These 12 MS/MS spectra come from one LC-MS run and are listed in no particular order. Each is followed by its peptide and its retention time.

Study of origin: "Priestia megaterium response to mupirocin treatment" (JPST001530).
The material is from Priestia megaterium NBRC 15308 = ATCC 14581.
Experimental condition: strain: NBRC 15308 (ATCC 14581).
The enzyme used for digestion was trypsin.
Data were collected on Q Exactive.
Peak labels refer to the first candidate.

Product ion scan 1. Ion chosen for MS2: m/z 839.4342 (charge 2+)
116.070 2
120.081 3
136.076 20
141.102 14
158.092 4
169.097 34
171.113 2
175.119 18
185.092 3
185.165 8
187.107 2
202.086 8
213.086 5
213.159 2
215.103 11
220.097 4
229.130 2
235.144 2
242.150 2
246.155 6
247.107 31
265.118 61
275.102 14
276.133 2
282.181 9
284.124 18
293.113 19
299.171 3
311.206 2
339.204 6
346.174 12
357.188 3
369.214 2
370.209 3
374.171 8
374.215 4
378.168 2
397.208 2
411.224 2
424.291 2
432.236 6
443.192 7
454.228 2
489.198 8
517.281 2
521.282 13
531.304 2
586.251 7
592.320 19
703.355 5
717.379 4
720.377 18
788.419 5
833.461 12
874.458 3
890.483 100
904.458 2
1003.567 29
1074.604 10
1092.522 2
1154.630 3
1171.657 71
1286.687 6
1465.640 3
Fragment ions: 175.119 y1+; 246.155 y2+; 374.215 y3+; 521.282 y4+; 592.320 y5+; 720.377 y6+; 833.461 y7+; 890.483 y8+; 1003.567 y9+; 1074.604 y10+; 1171.657 y11+; 1286.687 y12+; 293.113 b2+; 158.092 y1-NH3+; 229.130 y2-NH3+; 357.188 y3-NH3+; 703.355 y6-NH3+; 1154.630 y11-NH3+; 275.102 b2-H2O+; 374.171 b3-H2O+; 489.198 b4-H2O+; 586.251 b5-H2O+; 265.118 a2+; 141.102 internal PA-CO; 169.097 internal PA; 171.113 internal IG; 185.092 internal DP-CO; 187.107 internal VD-CO; 213.086 internal DP; 215.103 internal VD; 242.150 internal LQ; 276.133 internal FQ; 282.181 internal PAI; 284.124 internal DPA; 299.171 internal GLQ; 339.204 internal PAIG; 370.209 internal GLQA; 378.168 internal YVD; 397.208 internal DPAI; 120.081 imm F; 136.076 imm Y
Matches:
* EYVDPAIGLQAFQAR (confidence 99%)
RT: 89.8 min

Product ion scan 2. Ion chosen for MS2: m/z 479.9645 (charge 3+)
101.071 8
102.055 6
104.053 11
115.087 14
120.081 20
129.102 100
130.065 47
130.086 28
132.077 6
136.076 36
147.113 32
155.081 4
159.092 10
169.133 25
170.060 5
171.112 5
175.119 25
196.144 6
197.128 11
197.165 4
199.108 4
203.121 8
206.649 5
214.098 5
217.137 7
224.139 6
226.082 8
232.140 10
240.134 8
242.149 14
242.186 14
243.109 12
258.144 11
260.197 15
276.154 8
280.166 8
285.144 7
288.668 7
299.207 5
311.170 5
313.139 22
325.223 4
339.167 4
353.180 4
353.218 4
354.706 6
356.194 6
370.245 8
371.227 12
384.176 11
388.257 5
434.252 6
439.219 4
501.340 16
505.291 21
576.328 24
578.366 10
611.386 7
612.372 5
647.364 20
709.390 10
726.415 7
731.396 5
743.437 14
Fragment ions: 147.113 y1+; 260.197 y2+; 388.257 y3+; 501.340 y4+; 743.437 y6+; 242.186 b2+; 129.102 y1-H2O+; 130.086 y1-NH3+; 370.245 y3-H2O+; 371.227 y3-NH3+; 612.372 y5-NH3+; 726.415 y6-NH3+; 325.223 b3-H2O+; 578.366 b6-H2O+; 353.218 internal PVGV; 356.194 internal NQL; 101.071 imm Q
Matches:
* IKTPVGVNQLQIK (confidence 99%)
RT: 42.8 min

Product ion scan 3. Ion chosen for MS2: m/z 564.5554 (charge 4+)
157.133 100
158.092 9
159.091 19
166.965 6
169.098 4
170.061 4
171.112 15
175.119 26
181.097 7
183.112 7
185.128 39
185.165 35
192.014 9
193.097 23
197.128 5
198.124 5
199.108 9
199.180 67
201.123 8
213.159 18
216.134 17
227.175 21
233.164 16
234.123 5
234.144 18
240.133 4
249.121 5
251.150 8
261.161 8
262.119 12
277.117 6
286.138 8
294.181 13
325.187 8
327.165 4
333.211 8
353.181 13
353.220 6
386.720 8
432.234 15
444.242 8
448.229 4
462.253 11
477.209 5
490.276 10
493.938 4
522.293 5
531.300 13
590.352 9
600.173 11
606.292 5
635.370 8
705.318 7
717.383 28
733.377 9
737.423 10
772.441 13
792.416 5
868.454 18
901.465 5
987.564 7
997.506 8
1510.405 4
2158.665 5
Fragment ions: 234.144 y2+; 333.211 y3+; 462.253 y4+; 590.352 y5+; 737.423 y6+; 868.454 y7+; 997.506 y8+; 792.416 y13++; 185.128 b2+; 216.134 y2-H2O+; 444.242 y4-H2O+; 157.133 a2+
Matches:
* ALLLFNSKEELEMFKEVSK (confidence 99%)
RT: 94.3 min

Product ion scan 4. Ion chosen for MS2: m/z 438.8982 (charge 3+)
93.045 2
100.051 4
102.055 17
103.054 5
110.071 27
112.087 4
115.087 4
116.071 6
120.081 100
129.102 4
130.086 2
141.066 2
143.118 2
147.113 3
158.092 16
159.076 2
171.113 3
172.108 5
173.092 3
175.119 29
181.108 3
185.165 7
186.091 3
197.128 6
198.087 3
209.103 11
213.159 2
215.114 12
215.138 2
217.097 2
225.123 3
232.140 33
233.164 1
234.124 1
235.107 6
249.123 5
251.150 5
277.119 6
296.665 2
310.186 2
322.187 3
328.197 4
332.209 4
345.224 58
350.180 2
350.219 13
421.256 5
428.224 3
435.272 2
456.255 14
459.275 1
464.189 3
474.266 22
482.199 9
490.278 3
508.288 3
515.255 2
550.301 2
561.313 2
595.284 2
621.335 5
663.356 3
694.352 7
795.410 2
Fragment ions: 175.119 y1+; 232.140 y2+; 345.224 y3+; 474.266 y4+; 621.335 y5+; 213.159 b2+; 350.219 b3+; 421.256 b4+; 508.288 b5+; 694.352 b7+; 158.092 y1-NH3+; 215.114 y2-NH3+; 328.197 y3-NH3+; 456.255 y4-H2O+; 332.209 b3-H2O+; 490.278 b5-H2O+; 561.313 b6-H2O+; 185.165 a2+; 141.066 internal AS-H2O; 143.118 internal LG-CO; 159.076 internal AS; 171.113 internal LG; 181.108 internal HA-CO; 209.103 internal HA; 249.123 internal FE-CO; 251.150 internal IH; 277.119 internal FE; 322.187 internal IHA; 102.055 imm E; 110.071 imm H; 112.087 imm R-NH3; 120.081 imm F
Matches:
* VIHASADFELGR (confidence 99%)
RT: 39.0 min

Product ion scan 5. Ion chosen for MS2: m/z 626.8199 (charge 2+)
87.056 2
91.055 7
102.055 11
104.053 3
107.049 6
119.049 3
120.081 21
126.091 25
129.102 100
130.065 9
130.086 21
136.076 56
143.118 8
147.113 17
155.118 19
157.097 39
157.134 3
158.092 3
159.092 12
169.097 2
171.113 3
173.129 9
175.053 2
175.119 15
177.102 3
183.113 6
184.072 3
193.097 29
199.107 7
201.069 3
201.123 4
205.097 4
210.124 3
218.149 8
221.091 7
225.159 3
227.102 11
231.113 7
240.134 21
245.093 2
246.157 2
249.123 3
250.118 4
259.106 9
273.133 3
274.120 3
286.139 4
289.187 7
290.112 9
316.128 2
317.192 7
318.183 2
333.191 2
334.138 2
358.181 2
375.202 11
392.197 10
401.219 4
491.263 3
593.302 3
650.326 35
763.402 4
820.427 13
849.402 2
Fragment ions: 175.119 y1+; 246.157 y2+; 317.192 y3+; 593.302 y5+; 650.326 y6+; 763.402 y7+; 820.427 y8+; 157.097 b2+; 286.139 b3+; 158.092 y1-NH3+; 129.102 a2+; 316.128 internal EFG-H2O; 318.183 internal FGI; 334.138 internal EFG; 375.202 internal FGIG; 102.055 imm E; 120.081 imm F
Matches:
* GVEFGIGFEAAR (confidence 99%)
RT: 75.7 min

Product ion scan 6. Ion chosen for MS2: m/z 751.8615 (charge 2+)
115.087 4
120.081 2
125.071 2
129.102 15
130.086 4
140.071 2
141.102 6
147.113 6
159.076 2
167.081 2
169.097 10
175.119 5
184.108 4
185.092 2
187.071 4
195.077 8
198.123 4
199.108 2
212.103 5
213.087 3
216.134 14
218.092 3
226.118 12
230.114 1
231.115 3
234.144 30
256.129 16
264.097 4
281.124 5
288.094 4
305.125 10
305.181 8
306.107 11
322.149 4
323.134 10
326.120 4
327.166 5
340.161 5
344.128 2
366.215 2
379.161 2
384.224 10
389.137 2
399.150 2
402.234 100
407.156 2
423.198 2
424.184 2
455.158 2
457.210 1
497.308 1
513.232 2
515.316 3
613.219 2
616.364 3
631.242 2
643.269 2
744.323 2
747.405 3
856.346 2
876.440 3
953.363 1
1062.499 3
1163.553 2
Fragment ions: 147.113 y1+; 234.144 y2+; 305.181 y3+; 402.234 y4+; 515.316 y5+; 616.364 y6+; 747.405 y7+; 876.440 y8+; 1163.553 y11+; 212.103 b2+; 340.161 b3+; 129.102 y1-H2O+; 130.086 y1-NH3+; 216.134 y2-H2O+; 384.224 y4-H2O+; 497.308 y5-H2O+; 195.077 b2-NH3+; 322.149 b3-H2O+; 323.134 b3-NH3+; 423.198 b4-H2O+; 424.184 b4-NH3+; 184.108 a2+; 141.102 internal PA-CO; 159.076 internal TG; 169.097 internal PA; 187.071 internal GE; 198.123 internal PQ-CO; 226.118 internal PQ; 230.114 internal QT; 256.129 internal PAS; 327.166 internal PQT; 513.232 internal PQTGE
Matches:
* NPQTGEEMTIPASK (confidence 99%)
RT: 30.6 min

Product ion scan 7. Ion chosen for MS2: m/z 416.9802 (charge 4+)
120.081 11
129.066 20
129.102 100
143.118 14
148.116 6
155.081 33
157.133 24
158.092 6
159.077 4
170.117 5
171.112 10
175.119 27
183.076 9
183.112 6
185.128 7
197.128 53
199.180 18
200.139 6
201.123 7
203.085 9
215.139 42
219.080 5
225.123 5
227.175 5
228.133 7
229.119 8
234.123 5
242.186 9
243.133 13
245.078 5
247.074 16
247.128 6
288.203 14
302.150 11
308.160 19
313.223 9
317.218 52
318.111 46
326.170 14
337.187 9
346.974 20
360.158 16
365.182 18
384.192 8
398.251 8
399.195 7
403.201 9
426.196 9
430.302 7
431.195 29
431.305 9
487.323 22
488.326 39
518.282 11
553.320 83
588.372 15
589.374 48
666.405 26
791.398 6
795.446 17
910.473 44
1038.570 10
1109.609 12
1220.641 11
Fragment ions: 175.119 y1+; 288.203 y2+; 553.320 y4+; 666.405 y5+; 795.446 y6+; 910.473 y7+; 1038.570 y8+; 1109.609 y9+; 158.092 y1-NH3+; 398.251 y3-H2O+; 1220.641 y10-H2O+; 183.076 b2-H2O+
Matches:
* EALLEAKDEIHQLR (confidence 99%)
RT: 41.1 min

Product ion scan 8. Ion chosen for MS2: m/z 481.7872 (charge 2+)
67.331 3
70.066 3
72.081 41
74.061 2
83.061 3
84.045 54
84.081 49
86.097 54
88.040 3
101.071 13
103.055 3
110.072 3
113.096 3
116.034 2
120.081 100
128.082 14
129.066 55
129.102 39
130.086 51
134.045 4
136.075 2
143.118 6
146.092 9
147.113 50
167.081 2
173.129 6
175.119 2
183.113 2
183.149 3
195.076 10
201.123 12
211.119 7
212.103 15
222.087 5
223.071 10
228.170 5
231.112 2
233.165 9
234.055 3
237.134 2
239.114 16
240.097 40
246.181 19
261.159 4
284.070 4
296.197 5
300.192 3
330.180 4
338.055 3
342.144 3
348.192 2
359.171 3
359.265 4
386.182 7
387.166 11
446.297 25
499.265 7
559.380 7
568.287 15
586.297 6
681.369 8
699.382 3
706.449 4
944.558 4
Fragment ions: 147.113 y1+; 246.181 y2+; 359.265 y3+; 446.297 y4+; 559.380 y5+; 706.449 y6+; 129.102 y1-H2O+; 130.086 y1-NH3+; 228.170 y2-H2O+; 239.114 b2-H2O+; 240.097 b2-NH3+; 386.182 b3-H2O+; 387.166 b3-NH3+; 499.265 b4-H2O+; 586.297 b5-H2O+; 699.382 b6-H2O+; 101.071 a1+; 173.129 internal LS-CO; 183.113 internal LS-H2O; 201.123 internal LS; 233.165 internal FL-CO; 261.159 internal FL; 300.192 internal SLV; 330.180 internal FLS-H2O; 348.192 internal FLS; 72.081 imm V; 84.045 imm Q-NH3; 84.081 imm K-NH3; 86.097 imm L/I; 120.081 imm F
Matches:
* QQFLSLVK (confidence 99%)
RT: 57.1 min

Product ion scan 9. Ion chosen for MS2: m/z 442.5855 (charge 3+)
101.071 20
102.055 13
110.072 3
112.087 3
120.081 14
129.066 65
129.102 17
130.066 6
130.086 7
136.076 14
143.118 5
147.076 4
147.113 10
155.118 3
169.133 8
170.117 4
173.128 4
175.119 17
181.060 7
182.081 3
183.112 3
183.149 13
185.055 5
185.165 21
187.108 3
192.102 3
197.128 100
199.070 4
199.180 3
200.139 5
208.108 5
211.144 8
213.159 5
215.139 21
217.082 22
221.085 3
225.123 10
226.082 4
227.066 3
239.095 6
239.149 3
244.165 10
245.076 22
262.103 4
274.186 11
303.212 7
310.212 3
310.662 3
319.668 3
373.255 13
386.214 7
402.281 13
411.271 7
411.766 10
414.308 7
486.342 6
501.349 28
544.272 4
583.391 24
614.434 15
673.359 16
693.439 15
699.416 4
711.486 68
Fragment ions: 147.113 y1+; 303.212 y2+; 402.281 y3+; 501.349 y4+; 614.434 y5+; 711.486 y6+; 129.102 y1-H2O+; 130.086 y1-NH3+; 411.766 y7-NH3++; 225.123 b2-H2O+; 102.055 a1+; 215.139 a2+; 310.212 internal PLV; 101.071 imm Q; 112.087 imm R-NH3
Matches:
* EIDEQPLVVRK (confidence 99%)
RT: 26.8 min

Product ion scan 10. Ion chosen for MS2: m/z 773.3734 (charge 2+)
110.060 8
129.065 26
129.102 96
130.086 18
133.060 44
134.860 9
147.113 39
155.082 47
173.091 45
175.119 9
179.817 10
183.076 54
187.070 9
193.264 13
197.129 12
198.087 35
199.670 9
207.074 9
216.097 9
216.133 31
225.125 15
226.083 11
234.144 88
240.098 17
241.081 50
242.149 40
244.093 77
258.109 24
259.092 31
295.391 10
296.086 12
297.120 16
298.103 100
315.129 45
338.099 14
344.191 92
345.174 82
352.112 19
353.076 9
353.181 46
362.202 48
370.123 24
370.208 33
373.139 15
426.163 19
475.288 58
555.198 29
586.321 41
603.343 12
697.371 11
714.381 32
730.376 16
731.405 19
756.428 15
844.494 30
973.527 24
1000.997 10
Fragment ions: 147.113 y1+; 234.144 y2+; 362.202 y3+; 475.288 y4+; 603.343 y5+; 731.405 y6+; 844.494 y7+; 973.527 y8+; 129.102 y1-H2O+; 130.086 y1-NH3+; 216.133 y2-H2O+; 344.191 y3-H2O+; 345.174 y3-NH3+; 586.321 y5-NH3+; 714.381 y6-NH3+; 183.076 b2-H2O+; 298.103 b3-H2O+; 426.163 b4-H2O+; 555.198 b5-H2O+; 173.091 a2+; 187.070 internal AD; 198.087 internal QS-H2O; 216.097 internal QS; 240.098 internal QE-H2O; 241.081 internal EE-H2O; 242.149 internal LQ; 244.093 internal DQ; 258.109 internal QE; 259.092 internal EE; 315.129 internal ADQ; 370.208 internal LQQ
Matches:
* EADQEELQQIQSK (confidence 99%)
RT: 32.0 min

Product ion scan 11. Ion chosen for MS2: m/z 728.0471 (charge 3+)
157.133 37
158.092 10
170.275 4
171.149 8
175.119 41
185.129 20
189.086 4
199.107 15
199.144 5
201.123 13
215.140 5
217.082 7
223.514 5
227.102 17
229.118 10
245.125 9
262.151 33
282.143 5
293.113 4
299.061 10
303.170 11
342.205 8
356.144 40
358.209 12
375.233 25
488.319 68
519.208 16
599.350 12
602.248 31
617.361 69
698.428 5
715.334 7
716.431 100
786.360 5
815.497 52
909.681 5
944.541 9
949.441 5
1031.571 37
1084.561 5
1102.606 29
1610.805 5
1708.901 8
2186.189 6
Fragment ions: 175.119 y1+; 262.151 y2+; 375.233 y3+; 488.319 y4+; 617.361 y5+; 716.431 y6+; 815.497 y7+; 944.541 y8+; 1031.571 y9+; 1102.606 y10+; 185.129 b2+; 158.092 y1-NH3+; 245.125 y2-NH3+; 358.209 y3-NH3+; 599.350 y5-H2O+; 157.133 a2+; 171.149 internal VV-CO; 189.086 internal SE-CO; 199.107 internal PE-CO; 199.144 internal VV; 201.123 internal IS; 215.140 internal TI; 217.082 internal SE; 227.102 internal PE; 229.118 internal EV; 293.113 internal EY; 342.205 internal VEI; 356.144 internal PEE; 519.208 internal YPEE
Matches:
* ALYPEEYTIASEVVEIISR (confidence 99%)
RT: 109.1 min

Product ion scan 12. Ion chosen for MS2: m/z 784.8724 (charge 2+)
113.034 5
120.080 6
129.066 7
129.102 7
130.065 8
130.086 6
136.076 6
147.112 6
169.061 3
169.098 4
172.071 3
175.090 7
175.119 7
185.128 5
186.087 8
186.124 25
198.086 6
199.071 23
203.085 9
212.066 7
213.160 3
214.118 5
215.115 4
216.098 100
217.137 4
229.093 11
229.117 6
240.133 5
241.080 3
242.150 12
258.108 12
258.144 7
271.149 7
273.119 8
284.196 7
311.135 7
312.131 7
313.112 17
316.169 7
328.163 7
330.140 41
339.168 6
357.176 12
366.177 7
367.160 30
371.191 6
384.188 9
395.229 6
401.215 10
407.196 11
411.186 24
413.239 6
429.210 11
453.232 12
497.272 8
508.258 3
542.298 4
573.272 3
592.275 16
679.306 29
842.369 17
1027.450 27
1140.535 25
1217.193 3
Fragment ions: 147.112 y1+; 407.196 y3+; 592.275 y5+; 679.306 y6+; 842.369 y7+; 1027.450 y9+; 1140.535 y10+; 216.098 b2+; 330.140 b3+; 429.210 b4+; 542.298 b5+; 129.102 y1-H2O+; 130.086 y1-NH3+; 258.144 y2-H2O+; 198.086 b2-H2O+; 199.071 b2-NH3+; 312.131 b3-H2O+; 313.112 b3-NH3+; 401.215 a4+; 186.087 internal GQ; 186.124 internal NV-CO; 213.160 internal VL; 214.118 internal NV; 229.093 internal NN; 273.119 internal SGQ; 328.163 internal NNV; 136.076 imm Y
Matches:
* TNNVLGQYSGQMEK (confidence 99%)
RT: 43.4 min